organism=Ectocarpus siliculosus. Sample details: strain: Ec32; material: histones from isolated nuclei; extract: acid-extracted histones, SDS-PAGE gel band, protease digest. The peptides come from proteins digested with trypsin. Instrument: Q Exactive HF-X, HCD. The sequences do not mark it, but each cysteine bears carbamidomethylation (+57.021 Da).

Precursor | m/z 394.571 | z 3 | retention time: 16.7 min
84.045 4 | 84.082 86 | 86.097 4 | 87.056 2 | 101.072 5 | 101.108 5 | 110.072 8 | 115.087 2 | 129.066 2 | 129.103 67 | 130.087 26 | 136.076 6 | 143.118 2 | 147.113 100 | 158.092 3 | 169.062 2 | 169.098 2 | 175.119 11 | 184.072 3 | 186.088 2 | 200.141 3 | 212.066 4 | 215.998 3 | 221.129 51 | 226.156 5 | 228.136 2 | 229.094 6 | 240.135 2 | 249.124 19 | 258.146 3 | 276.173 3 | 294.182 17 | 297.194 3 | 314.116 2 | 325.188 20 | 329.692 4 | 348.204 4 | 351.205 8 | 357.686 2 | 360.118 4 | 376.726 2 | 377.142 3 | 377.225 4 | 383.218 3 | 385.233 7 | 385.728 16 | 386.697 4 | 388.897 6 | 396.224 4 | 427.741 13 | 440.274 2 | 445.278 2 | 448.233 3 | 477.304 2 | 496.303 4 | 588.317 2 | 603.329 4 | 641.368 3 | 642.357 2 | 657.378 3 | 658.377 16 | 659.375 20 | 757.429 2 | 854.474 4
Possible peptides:
- KAKPPSQAVQK (confidence 99%)
Modified residues: none
Calculated monoisotopic mass: 1180.6928 Da
Matched intensity: 53%
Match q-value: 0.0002
Protein match: Uncharacterized protein (Esi_0100_0078, D8LCC2)
Position in protein: 210-220
Species: Ectocarpus siliculosus
Measured neutral mass: 1180.691 Da
Order not fixed by the main ion series: K1-A2, P5-Q7, A8-Q10
Peaks accounted for: 84.045 [immonium Q-NH3]; 84.082 [immonium K-NH3]; 101.072 [immonium Q]; 101.108 [a1]; 129.103 [y1-H2O]; 130.087 [y1-NH3]; 147.113 [y1]; 200.141 [b2]; 258.146 [y2-NH3]; 297.194 [int AKP]; 388.897 [parent-NH3^3]; 396.224 [b8-NH3^2]; 427.741 [y8^2]; 445.278 [y4]; 642.357 [y6-H2O]; 757.429 [y7]; 854.474 [y8]